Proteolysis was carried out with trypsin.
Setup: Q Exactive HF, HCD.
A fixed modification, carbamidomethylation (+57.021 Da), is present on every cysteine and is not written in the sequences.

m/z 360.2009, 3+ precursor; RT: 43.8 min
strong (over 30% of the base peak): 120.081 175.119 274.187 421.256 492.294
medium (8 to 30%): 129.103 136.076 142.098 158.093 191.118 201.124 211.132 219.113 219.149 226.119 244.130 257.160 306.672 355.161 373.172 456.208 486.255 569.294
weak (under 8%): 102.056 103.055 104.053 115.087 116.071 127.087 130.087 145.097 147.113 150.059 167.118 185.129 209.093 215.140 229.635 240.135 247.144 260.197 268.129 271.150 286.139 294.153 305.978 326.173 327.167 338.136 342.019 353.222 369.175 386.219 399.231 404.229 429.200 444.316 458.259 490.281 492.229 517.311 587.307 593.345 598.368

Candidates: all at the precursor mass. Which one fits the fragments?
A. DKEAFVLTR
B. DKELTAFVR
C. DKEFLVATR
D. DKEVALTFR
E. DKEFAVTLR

Option: B; peptide: DKELTAFVR. Matches among the b and y ions: 3 for A, 11 for B, 3 for C, 3 for D and 3 for E.

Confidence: very high, 99%
Fragment assignments: 421.256: y3; 120.081: Imm-F; 492.294: y4; 175.119: y1; 274.187: y2; 373.172: b3; 257.160: y2-NH3; 219.149: FV-CO internal; 486.255: b4; 355.161: b3-H2O; 191.118: AF-CO internal; 569.294: b5-H2O; 244.130: b2; 158.093: y1-NH3; 226.119: b2-H2O; 219.113: AF internal; 211.132: y3 2+; 404.229: y3-NH3; 593.345: y5; 247.144: FV internal; 215.140: LT internal; 458.259: a4; 102.056: Imm-E; 587.307: b5; 294.153: b5 2+